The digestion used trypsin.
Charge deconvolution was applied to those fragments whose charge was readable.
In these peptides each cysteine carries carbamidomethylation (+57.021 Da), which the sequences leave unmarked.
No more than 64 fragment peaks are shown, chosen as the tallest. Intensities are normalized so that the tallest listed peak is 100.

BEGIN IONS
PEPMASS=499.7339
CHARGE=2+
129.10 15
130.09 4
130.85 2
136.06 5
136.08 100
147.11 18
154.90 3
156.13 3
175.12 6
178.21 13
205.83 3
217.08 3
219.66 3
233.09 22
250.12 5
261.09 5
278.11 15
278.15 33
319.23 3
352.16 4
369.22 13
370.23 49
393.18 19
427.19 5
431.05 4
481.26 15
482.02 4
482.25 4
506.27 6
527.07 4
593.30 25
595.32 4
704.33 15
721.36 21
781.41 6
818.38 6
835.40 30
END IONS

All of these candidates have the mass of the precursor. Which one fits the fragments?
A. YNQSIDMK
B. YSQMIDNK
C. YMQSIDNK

Choice A (YNQSIDMK). Totals of matched b and y ions: 8 for A, 2 for B and 2 for C.

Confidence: 99%
Assignments: 136.08 imm Y, 278.15 y2, 835.40 y7, 593.30 y5, 721.36 y6, 393.18 y3, 147.11 y1, 129.10 y1-H2O, 704.33 y6-NH3, 278.11 b2, 506.27 y4, 818.38 y7-NH3, 250.12 a2, 261.09 b2-NH3, 130.09 y1-NH3